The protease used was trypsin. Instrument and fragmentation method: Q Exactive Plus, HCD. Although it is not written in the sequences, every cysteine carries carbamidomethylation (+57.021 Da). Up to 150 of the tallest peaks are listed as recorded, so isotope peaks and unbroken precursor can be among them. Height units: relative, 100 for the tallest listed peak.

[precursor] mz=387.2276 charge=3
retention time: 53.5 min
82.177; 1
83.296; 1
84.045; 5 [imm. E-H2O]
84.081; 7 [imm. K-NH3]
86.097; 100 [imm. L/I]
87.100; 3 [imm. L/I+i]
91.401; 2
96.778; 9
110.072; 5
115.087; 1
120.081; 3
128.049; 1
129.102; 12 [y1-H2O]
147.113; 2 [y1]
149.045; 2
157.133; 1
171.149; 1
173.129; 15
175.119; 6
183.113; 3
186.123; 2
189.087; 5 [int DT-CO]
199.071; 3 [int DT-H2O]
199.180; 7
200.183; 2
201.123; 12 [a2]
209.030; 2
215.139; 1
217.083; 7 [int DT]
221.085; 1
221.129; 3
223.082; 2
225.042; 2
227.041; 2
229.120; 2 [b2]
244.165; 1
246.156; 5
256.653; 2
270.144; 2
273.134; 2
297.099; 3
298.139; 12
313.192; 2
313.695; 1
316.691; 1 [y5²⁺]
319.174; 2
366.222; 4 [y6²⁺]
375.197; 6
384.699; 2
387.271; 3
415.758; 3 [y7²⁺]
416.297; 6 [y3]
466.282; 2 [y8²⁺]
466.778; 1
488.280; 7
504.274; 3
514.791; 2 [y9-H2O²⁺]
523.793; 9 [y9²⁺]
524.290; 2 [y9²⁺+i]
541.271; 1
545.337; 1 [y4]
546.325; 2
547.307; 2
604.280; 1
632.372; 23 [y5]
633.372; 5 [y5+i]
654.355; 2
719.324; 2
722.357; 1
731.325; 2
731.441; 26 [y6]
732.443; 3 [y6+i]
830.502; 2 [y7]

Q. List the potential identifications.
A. {"IDTVVSELRK": "confident, 99%"}

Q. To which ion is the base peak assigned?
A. The ion imm. L/I accounts for m/z 86.097: the immonium ion of leucine or isoleucine.

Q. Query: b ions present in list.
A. b2.